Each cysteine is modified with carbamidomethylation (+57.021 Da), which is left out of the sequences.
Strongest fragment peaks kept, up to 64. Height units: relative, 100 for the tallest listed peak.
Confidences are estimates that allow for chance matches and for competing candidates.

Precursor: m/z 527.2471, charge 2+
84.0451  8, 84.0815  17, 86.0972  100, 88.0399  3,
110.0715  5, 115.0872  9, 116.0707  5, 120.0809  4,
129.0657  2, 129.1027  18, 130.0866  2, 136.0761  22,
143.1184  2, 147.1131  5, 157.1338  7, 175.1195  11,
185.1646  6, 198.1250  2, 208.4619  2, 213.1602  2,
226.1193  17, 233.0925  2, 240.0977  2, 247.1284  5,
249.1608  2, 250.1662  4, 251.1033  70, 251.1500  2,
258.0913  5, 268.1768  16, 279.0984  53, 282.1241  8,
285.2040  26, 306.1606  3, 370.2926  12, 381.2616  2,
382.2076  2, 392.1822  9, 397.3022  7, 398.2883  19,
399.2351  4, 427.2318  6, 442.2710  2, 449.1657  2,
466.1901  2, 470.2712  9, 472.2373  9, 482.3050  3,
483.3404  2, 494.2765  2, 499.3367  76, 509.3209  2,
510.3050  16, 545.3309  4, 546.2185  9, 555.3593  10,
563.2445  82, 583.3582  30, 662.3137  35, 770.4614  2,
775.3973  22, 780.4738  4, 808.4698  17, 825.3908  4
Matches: {"DYIVPCMR": "confident, 99%"}
Modifications: only the fixed ones
Molecular formula: C45H72N12O13S2
Monoisotopic mass: 1052.4783 Da
Precursor mass error: +1.3 ppm
Bond coverage: 6 of 7
Protein match: Prolyl hydroxylase EGLN2 (EGLN2, Q96KS0)
Organism: Homo sapiens
Neutral mass: 1052.480 Da
Cleavage: one end was not made by the enzyme
Annotation:
175.12 y1
306.16 y2
466.19 y3
563.24 y4
282.12 y4++
662.31 y5
775.40 y6
279.10 b2
392.18 b3
449.17 y3-NH3
546.22 y4-NH3
88.04 a1
251.10 a2
185.16 internal-IV-CO
213.16 internal-IV
258.09 internal-PC
86.10 immonium L/I
136.08 immonium Y

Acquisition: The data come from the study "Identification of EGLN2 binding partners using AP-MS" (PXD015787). The sample comes from Homo sapiens. Experimental condition: material: cell lysate GST pull-down; extract: GST affinity purification, tryptic peptides. Digest: trypsin. The spectra come from Q Exactive, and fragmentation was by HCD.